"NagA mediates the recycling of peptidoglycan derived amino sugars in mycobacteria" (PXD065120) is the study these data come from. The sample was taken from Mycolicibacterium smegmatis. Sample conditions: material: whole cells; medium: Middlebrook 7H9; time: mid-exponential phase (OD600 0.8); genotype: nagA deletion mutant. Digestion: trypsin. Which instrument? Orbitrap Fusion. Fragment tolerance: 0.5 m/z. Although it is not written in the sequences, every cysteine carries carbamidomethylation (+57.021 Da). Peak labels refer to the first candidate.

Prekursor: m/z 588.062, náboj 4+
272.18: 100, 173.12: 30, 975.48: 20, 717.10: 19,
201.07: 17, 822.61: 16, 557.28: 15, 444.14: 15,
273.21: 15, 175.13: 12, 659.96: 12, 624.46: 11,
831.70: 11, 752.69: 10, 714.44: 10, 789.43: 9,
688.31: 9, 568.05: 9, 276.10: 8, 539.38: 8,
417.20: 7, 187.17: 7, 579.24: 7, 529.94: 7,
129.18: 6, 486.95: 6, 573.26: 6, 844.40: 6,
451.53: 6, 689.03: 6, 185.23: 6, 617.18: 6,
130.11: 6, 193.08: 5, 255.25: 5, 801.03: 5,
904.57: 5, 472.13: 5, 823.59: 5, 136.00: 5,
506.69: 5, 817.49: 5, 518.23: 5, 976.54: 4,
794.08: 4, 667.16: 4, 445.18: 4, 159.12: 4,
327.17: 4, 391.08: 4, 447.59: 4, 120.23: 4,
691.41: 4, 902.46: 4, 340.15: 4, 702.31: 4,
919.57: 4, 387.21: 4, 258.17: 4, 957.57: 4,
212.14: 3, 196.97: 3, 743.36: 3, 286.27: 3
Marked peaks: {"y2+": 272.18, "b14++": 717.10, "b17-H2O++": 822.61, "y5+": 557.28, "y4+": 444.14, "y1+": 175.13, "b12++": 659.96, "b11++": 624.46, "b17++": 831.70, "b15++": 752.69, "y15++": 714.44, "y6+": 688.31, "b10++": 568.05, "b2+": 276.10, "b9++": 518.23, "y4+ iso1": 445.18, "y3+": 387.21}
Plausible peptides:
1. FQQAGHRPIVLAGGATGMIGDPR: 0.99
Modified residues: none | Molecular formula: C102H165N33O29S | Theoretical neutral mass: 2348.2172 Da | Cleavages seen: 14 of 22 | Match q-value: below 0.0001 | Source protein: Tyrosine--tRNA ligase (tyrS, A0QYR4) | Position in protein: 67-89 | Protein's organism: Mycolicibacterium smegmatis | Order taken from the database: F1-Q2, Q3-P8, T16-G17